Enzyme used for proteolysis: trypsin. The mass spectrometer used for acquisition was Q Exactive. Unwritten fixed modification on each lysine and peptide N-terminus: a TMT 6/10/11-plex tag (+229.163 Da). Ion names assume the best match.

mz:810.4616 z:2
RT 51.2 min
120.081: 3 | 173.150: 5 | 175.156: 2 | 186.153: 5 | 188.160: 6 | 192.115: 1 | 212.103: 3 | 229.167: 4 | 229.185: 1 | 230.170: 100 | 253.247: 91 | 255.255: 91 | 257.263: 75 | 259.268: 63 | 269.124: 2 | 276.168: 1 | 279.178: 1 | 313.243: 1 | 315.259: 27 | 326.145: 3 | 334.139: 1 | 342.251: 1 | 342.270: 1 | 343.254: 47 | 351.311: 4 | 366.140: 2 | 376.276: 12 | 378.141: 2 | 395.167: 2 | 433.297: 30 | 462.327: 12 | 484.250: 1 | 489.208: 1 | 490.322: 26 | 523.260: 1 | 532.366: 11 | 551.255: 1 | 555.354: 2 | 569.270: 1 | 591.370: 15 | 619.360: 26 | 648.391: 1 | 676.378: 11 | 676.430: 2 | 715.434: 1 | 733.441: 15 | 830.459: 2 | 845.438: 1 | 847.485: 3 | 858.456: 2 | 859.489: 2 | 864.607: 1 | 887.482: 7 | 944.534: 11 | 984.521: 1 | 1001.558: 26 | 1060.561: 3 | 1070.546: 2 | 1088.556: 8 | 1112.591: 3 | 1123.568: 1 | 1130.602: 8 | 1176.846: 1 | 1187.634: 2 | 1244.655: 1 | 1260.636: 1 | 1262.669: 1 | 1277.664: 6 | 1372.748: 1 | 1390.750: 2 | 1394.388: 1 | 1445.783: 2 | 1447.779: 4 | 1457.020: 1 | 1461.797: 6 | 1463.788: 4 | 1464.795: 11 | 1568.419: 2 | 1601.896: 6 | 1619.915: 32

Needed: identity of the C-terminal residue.
K (lysine).

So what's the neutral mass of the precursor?
M = (m/z − 1.00728) × 2 = 1618.909 Da.

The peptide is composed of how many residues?
Its length is 12 residues.

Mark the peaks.
y1 +K 376.276
y2 +G 433.297
y3 +V 532.366
y6 +GGS 733.441
y7 +N 847.485
y8 +P 944.534
y9 +G 1001.558
y10 +E 1130.602
y11 +F 1277.664
b1 +L 343.254
b2 +F 490.322
b3 +E 619.360
b6 +GPN 887.482
b9 +GGS 1088.556
b10 +V 1187.634
b11 +G 1244.655
y6-H2O 715.434
y7-NH3 830.459
y10-H2O 1112.591
y11-NH3 1260.636
b9-H2O 1070.546
a1 315.259
a2 462.327
a3 591.370
a6 859.489
a9 1060.561
parent 1619.915
int. GPN 269.124
int. GPNG 326.145
int. FEG 334.139
F immonium 120.081
cleaved tag 230.170

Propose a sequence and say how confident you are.
LFEGPNGGSVGK
Probability correct: 0.99
Not ruled out: nothing close

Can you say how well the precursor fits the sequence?
We calculate m/z 810.4615, so the error is +0.1 ppm.

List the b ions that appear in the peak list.
b1, b2, b3, b6, b9, b10 and b11.

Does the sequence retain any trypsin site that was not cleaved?
None were missed.